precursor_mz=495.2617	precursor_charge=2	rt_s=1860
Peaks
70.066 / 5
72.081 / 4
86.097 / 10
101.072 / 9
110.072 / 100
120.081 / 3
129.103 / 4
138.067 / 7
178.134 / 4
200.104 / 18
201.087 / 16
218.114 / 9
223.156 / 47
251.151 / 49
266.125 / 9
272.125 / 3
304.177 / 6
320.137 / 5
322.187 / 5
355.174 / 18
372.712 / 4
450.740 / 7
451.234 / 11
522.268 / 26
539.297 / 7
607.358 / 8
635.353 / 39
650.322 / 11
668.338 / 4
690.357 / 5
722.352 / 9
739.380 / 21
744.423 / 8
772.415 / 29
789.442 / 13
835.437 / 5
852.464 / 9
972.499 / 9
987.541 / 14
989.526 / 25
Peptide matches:
* HLAEALHQA (99%)
Calculated monoisotopic mass: 988.5090 Da
Share of listed intensity explained: 87%
Backbone bonds with an ion: 8 of 8
From protein: Chitinase domain-containing protein 1 (CHID1, Q9BWS9)
Protein positions: 211-219
Protein's organism: Homo sapiens
Order not fixed by the main ion series: none
Matched peaks: 86.10 L/I immonium, 101.07 Q immonium, 110.07 H immonium, 200.10 y2-H2O, 201.09 y2-NH3, 218.11 y2, 223.16 a2, 251.15 b2, 266.13 int(HQ), 272.13 int(AEA), 304.18 b3-H2O, 322.19 b3, 355.17 y3, 450.74 b8^2, 451.23 b4, 522.27 b5, 539.30 y5, 607.36 a6, 635.35 b6, 650.32 y6-H2O, 668.34 y6, 722.35 y7-NH3, 739.38 y7, 744.42 a7, 772.42 b7, 835.44 y8-NH3, 852.46 y8, 989.53 precursor

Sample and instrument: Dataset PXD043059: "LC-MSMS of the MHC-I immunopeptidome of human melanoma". organism=Homo sapiens. Recorded for this sample: extract: MHC class I immunoprecipitated peptides. Data were acquired on peptides that had not been treated with a protease. MS/MS acquired on orbitrap.